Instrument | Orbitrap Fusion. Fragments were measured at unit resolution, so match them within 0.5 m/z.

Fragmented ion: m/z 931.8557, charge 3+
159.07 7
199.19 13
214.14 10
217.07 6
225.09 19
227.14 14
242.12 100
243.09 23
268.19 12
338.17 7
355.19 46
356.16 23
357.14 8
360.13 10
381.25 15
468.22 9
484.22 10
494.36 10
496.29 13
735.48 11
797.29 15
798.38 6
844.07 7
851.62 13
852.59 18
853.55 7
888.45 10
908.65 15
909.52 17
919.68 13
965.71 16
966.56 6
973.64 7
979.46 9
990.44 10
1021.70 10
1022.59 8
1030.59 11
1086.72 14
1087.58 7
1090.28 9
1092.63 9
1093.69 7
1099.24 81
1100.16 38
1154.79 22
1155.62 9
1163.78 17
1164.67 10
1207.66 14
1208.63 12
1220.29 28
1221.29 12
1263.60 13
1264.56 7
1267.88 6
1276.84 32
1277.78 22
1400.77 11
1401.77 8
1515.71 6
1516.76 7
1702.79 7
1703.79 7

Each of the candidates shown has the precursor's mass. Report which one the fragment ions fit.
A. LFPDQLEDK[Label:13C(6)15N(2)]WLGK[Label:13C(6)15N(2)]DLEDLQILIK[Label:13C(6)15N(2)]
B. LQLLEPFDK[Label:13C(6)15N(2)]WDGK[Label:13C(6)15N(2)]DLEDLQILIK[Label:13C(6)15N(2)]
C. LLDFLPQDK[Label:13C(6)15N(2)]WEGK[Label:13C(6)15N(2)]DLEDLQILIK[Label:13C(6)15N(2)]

Answer: B (LQLLEPFDK[Label:13C(6)15N(2)]WDGK[Label:13C(6)15N(2)]DLEDLQILIK[Label:13C(6)15N(2)]). b and y ion matches: 11 for A, 20 for B and 13 for C.

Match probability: 0.99
Assigned peaks:
268.19: y2
381.25: y3
494.36: y4
735.48: y6
979.46: y8
1207.66: y10
1400.77: y12
1515.71: y13
919.68: y15^2
1099.24: y18^2
1163.78: y19^2
1220.29: y20^2
1276.84: y21^2
242.12: b2
355.19: b3
468.22: b4
1086.72: b18^2
1263.60: b21^2
1090.28: y18-H2O^2
1154.79: y19-H2O^2
1267.88: y21-H2O^2
225.09: b2-NH3
338.17: b3-NH3
214.14: a2
851.62: y14^2 or b14^2
1092.63: y9 or b9
159.07: imm(W)
1208.63: y10+i
1401.77: y12+i
1516.76: y13+i